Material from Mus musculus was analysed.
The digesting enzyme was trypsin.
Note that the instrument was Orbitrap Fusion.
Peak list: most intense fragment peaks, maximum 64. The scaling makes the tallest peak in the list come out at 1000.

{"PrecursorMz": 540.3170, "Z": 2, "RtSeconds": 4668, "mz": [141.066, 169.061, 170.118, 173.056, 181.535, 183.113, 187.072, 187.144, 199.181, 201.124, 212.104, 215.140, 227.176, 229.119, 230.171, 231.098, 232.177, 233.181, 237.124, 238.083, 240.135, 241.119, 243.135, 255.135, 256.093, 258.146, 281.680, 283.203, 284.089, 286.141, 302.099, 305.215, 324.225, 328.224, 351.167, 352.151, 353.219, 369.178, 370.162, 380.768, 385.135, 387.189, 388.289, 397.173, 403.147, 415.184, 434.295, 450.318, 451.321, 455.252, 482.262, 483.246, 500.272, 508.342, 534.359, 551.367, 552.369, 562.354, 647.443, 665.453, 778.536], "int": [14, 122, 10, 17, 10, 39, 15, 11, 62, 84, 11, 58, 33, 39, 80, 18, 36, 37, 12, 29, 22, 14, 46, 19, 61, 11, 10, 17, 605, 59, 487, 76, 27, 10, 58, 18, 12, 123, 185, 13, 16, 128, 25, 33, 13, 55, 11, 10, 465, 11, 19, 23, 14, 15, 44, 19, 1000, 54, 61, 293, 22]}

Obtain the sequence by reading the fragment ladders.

The 2+ precursor ion, m/z 540.3170, has neutral mass 1078.619 Da.

y series, C-terminal end first, starting from the mass of water plus a proton (19.018):
y1 451.321: +432.303 = K(+304.21)
y2 552.369: +101.048 = T
y3 665.453: +113.084 = L/I
y4 778.536: +113.083 = L/I
Remainder from the last y ion to MH+: 301.09 = tentatively D + W, order unknown

Reading the b ions from the N-terminus, with a proton (1.007) as the start:
b 187.072: +186.065 = tentatively W, or A + D, or E + G, order unknown
b 302.099: +115.027 = D
b 415.184: +113.085 = L/I
Gap from the last b ion to MH+ - H2O: 646.43 = an unassigned stretch

These steps get as far as <186.065>DLLTK[TMTpro], leaving the gaps open. L stands for leucine or isoleucine, which have the same mass.

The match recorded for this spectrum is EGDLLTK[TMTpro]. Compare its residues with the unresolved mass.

EG weighs 186.064, for the gap of 186.065.
Total: 1078.619 Da calculated, 1078.619 Da from the precursor.

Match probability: 0.98
Matched peaks: 451.321 y_1 | 552.369 y_2 | 665.453 y_3 | 778.536 y_4 | 187.072 b_2 | 302.099 b_3 | 415.184 b_4 | 434.295 y_1-NH3 | 534.359 y_2-H2O | 647.443 y_3-H2O | 380.768 y_4-H2O++ | 169.061 b_2-H2O | 284.089 b_3-H2O | 397.173 b_4-H2O | 387.189 a_4 | 173.056 int(GD) | 187.144 int(LT-CO) | 199.181 int(LL-CO) | 201.124 int(DL-CO) | 215.140 int(LT) | 227.176 int(LL) | 229.119 int(DL) | 286.141 int(GDL) | 328.224 int(LLT) | 305.215 tag ion